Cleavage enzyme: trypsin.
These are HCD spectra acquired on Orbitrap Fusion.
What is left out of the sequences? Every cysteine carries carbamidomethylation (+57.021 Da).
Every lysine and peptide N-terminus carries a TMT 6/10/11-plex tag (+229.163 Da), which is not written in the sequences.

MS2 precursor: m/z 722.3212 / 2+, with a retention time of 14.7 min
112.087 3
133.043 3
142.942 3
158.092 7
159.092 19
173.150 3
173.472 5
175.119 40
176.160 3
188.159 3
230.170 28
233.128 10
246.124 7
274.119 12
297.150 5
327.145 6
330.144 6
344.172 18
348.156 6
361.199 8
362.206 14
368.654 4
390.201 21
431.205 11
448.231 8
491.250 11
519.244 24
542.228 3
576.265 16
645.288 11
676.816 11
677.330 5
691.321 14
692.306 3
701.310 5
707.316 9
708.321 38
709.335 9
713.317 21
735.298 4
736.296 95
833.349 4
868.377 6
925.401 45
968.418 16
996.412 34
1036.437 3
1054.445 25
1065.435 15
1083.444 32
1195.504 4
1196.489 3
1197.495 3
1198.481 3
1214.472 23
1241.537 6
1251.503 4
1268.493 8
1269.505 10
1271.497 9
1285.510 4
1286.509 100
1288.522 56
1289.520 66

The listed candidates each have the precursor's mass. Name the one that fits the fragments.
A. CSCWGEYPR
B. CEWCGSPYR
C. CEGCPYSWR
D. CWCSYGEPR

Candidate C. Matches (b and y ions) = 4 for A, 6 for B, 13 for C and 7 for D.

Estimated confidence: 0.99
Interpreted peaks: y1+ at 175.119, y2+ at 361.199, y3+ at 448.231, y6+ at 868.377, y7+ at 925.401, y8+ at 1054.445, b1+ at 390.201, b2+ at 519.244, b3+ at 576.265, b4+ at 736.296, b5+ at 833.349, b6+ at 996.412, b7+ at 1083.444, y1-NH3+ at 158.092, y2-NH3+ at 344.172, y3-NH3+ at 431.205, y5-NH3+ at 691.321, y8-H2O+ at 1036.437, b7-H2O+ at 1065.435, b8-H2O+ at 1251.503, a1+ at 362.206, a2+ at 491.250, a6+ at 968.418, parent-H2O++ at 713.317, internal SW-CO at 246.124, internal SW at 274.119, internal PYS-H2O at 330.144, internal PYS at 348.156, imm R-NH3 at 112.087, imm C(cam) at 133.043, imm W at 159.092, intact tag at 230.170